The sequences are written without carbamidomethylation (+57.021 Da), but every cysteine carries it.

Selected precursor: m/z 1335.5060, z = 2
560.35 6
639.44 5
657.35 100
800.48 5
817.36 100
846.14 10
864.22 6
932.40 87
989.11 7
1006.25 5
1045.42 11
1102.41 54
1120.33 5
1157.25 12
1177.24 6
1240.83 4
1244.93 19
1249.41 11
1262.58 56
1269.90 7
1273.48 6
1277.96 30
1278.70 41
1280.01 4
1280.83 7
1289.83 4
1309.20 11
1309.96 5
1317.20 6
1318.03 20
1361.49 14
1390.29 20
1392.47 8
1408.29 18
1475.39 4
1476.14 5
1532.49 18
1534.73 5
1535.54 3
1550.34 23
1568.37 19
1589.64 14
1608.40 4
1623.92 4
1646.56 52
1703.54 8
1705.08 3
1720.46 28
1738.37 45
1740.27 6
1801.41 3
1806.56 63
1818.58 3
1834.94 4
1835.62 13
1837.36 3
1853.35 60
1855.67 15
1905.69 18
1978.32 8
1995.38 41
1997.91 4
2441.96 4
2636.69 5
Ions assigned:
560.35  y(4)
657.35  y(5)
817.36  y(6)
932.40  y(7)
1045.42  y(8)
1102.41  y(9)
1262.58  y(10)
1361.49  y(11)
1475.39  y(12)
1532.49  y(13)
1589.64  y(14)
1646.56  y(15)
1806.56  y(16)
1905.69  y(17)
1157.25  y(20)++
1249.41  y(22)++
1277.96  y(23)++
864.22  b(8)
1309.20  b(13)
1408.29  b(14)
1568.37  b(15)
1738.37  b(17)
1853.35  b(18)
846.14  b(8)-H2O
1006.25  b(9)-H2O
1120.33  b(11)-H2O
1177.24  b(12)-H2O
1390.29  b(14)-H2O
1550.34  b(15)-H2O
1608.40  b(16)-NH3
1720.46  b(17)-H2O
1835.62  b(18)-H2O
Candidates, best first:
1) N[Deamidated]GGQCSCVCGGGNVCGIDCPPQCR [99%]
PTMs: deamidation on N1 | Calculated monoisotopic mass: 2668.9968 Da | Error: +0.3 ppm | Cleavages seen: 17 of 23 | Protein: Spider silk-constituting element SpiCE-NMa2A5 (SpiCE-NMa2A5, A0A8X6USZ9) | Species: Nephila pilipes | Precursor neutral mass: 2668.997 Da | Order not fixed by the main ion series: G3-Q4, C5-C7, P21-R24

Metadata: The sample was prepared from Nephila pilipes. Sample conditions: material: dragline silk. Digestion enzyme: trypsin. Instrument used: LTQ Orbitrap. Fragment masses are of low resolution, good to about 0.5 m/z.